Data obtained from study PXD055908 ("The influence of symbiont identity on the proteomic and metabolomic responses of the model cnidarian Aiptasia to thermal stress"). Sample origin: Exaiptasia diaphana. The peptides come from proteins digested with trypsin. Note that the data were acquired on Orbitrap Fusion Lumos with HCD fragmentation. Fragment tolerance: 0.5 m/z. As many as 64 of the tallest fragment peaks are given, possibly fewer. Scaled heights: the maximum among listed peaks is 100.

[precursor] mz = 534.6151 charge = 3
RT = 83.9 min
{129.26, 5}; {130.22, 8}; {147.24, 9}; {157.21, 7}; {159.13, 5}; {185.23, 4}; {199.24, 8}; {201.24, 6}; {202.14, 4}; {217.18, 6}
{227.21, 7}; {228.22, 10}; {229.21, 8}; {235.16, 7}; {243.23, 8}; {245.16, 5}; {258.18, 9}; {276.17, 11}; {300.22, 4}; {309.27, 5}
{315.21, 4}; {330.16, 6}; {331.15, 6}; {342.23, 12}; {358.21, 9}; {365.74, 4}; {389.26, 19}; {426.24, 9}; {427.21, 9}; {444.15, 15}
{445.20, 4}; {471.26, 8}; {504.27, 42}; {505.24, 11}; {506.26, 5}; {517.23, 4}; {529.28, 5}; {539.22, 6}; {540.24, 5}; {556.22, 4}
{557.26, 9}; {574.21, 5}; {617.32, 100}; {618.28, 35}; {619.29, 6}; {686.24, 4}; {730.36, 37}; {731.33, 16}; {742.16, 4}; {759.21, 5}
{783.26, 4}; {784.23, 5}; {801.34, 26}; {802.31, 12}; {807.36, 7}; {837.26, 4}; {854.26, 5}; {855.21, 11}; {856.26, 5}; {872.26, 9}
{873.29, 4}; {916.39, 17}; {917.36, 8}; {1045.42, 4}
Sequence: LNSELEDAIIDLEK
Assignment confidence: 99%
Elemental formula: C69H116N16O27
Theoretical neutral mass: 1600.8196 Da
Share of listed intensity explained: 66%
Bond coverage: 12 of 13
Precursor neutral mass: 1600.823 Da
Fragment assignments:
y1: 147.24
b2: 228.22
y2-H2O: 258.18
y2: 276.17
y5 2+: 309.27
b3: 315.21
y6 2+: 365.74
y3: 389.26
b4-H2O: 426.24
b4: 444.15
b4 M+1: 445.20
y4: 504.27
y4 M+1: 505.24
b5-H2O: 539.22
b5: 557.26
y5: 617.32
y5 M+1: 618.28
b6: 686.24
y6: 730.36
y6 M+1: 731.33
b7: 801.34
b7 M+1: 802.31
b8: 872.26
b8 M+1: 873.29
y8: 916.39
y8 M+1: 917.36
y9: 1045.42